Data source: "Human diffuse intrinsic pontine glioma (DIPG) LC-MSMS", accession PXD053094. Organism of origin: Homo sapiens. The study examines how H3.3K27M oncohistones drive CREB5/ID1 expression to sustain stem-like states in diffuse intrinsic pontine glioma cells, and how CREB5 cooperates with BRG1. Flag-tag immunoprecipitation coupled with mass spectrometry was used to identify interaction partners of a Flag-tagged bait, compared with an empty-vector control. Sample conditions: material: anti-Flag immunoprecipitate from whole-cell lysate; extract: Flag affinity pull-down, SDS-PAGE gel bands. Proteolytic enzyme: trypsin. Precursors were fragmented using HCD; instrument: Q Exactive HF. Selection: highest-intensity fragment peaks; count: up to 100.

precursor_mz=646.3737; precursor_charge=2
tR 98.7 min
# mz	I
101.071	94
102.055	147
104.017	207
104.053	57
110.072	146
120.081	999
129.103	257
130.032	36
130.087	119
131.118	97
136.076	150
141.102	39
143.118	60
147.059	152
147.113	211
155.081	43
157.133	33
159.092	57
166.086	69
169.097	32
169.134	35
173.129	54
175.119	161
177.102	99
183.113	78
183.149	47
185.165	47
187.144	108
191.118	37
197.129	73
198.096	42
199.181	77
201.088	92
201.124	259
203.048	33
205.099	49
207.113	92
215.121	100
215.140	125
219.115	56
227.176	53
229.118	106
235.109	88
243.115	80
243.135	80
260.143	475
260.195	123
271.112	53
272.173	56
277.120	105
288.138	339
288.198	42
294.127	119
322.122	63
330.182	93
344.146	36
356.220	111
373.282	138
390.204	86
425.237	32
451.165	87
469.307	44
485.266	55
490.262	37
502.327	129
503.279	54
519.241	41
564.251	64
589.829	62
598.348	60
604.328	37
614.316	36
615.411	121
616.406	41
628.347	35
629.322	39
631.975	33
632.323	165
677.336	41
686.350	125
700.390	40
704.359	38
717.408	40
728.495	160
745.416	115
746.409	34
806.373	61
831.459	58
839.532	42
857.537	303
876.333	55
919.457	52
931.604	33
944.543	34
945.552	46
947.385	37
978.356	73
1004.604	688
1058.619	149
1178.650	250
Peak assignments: 147.11 is y1 | 260.20 is y2 | 373.28 is y3 | 502.33 is y4 | 615.41 is y5 | 728.50 is y6 | 857.54 is y7 | 1004.60 is y8 | 1178.65 is y9 | 589.83 is y9 2+ | 288.14 is b2 | 564.25 is b4 | 677.34 is b5 | 919.46 is b7 | 129.10 is y1-H2O | 130.09 is y1-NH3 | 839.53 is y7-H2O | 260.14 is a2 | 199.18 is int LL-CO | 215.14 is int EL-CO | 227.18 is int LL | 243.14 is int EL | 277.12 is int FE | 294.13 is int C[Propionamide]F-CO | 322.12 is int C[Propionamide]F | 356.22 is int ELL | 390.20 is int FEL | 451.17 is int C[Propionamide]FE | 469.31 is int LLEL | 485.27 is int ELLE | 102.06 is imm. E | 120.08 is imm. F
Possible peptides:
1. IC[Propionamide]FELLELLK [90%]
Molecular formula: C61H102N12O16S; Share of listed intensity explained: 54%; Bonds covered: 9 of 9; Protein's organism: Homo sapiens; Measured neutral mass: 1290.733 Da